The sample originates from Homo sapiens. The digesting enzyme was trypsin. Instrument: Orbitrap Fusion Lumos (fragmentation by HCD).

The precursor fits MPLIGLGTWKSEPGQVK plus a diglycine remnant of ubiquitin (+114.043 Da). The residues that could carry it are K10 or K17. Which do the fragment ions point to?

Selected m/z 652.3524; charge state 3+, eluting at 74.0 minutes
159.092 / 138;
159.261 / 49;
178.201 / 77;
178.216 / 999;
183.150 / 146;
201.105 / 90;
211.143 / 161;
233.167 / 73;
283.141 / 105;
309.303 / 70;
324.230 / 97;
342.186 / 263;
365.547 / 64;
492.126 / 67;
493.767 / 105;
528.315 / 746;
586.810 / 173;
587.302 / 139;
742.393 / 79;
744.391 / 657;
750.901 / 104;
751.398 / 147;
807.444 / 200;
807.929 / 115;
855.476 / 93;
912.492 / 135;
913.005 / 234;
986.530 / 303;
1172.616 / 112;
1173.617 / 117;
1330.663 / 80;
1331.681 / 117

Compatible with y5 at 528.315 and y7 at 744.391: K10. Not compatible: K17. Answer: K10 (MPLIGLGTWK(+114.04)SEPGQVK).

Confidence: secure, 99%
Fragment matches: y5 = 528.32; y7 = 744.39; y8 = 986.53; b3 = 342.19; y14++ = 807.44; y9++ = 586.81; PL internal = 211.14; y13++ iso1 = 751.40; PL-CO internal = 183.15; immonium W = 159.09; y16++ = 912.49; y9 iso1 = 1173.62; y9 = 1172.62; y8++ = 493.77; PGQ internal = 283.14; y13++ = 750.90; PLI internal = 324.23; y15-NH3++ = 855.48; a2 = 201.11; y11 = 1330.66; y13-NH3++ = 742.39